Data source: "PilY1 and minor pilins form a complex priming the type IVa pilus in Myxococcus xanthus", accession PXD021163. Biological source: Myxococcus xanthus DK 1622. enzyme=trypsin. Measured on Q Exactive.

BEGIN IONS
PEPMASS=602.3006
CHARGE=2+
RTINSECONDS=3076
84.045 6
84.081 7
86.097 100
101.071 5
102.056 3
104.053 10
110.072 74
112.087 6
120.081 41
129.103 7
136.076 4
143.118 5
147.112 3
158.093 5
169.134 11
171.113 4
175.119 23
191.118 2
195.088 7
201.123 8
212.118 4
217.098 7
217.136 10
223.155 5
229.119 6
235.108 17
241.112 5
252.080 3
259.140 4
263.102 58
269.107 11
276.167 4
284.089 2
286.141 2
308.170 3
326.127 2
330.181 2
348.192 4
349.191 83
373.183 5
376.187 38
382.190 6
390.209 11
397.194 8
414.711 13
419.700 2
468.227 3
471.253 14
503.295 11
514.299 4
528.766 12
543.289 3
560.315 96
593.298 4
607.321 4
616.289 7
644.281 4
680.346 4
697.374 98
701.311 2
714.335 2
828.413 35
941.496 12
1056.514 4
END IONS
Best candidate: FDLMHGINTR, 0.99
PTMs: none
Molecular formula: C52H82N16O15S
Calculated monoisotopic mass: 1202.5866 Da
Mass error: +0.0 ppm
Share of listed intensity explained: 89%
Bonds covered: 9 of 9
From protein: Oxidoreductase, short chain dehydrogenase/reductase family (MXAN_7310, Q1CW00)
Species: Myxococcus xanthus
Precursor neutral mass: 1202.587 Da
Order not shown by the fragments: none
Labelled peaks: 175.119 = y1, 276.167 = y2, 390.209 = y3, 503.295 = y4, 560.315 = y5, 697.374 = y6, 349.191 = y6²⁺, 828.413 = y7, 414.711 = y7²⁺, 941.496 = y8, 471.253 = y8²⁺, 528.766 = y9²⁺, 263.102 = b2, 376.187 = b3, 644.281 = b5, 701.311 = b6, 158.093 = y1-NH3, 259.140 = y2-NH3, 373.183 = y3-NH3, 543.289 = y5-NH3, 680.346 = y6-NH3, 235.108 = a2, 348.192 = a3, 616.289 = a5, 593.298 = precursor-H2O²⁺, 143.118 = internal GI-CO, 171.113 = internal GI, 195.088 = internal HG, 201.123 = internal DL-CO, 229.119 = internal DL, 241.112 = internal MH-CO, 269.107 = internal MH, 308.170 = internal HGI, 326.127 = internal MHG, 382.190 = internal LMH, 86.097 = imm. L/I, 104.053 = imm. M, 110.072 = imm. H, 112.087 = imm. R-NH3, 120.081 = imm. F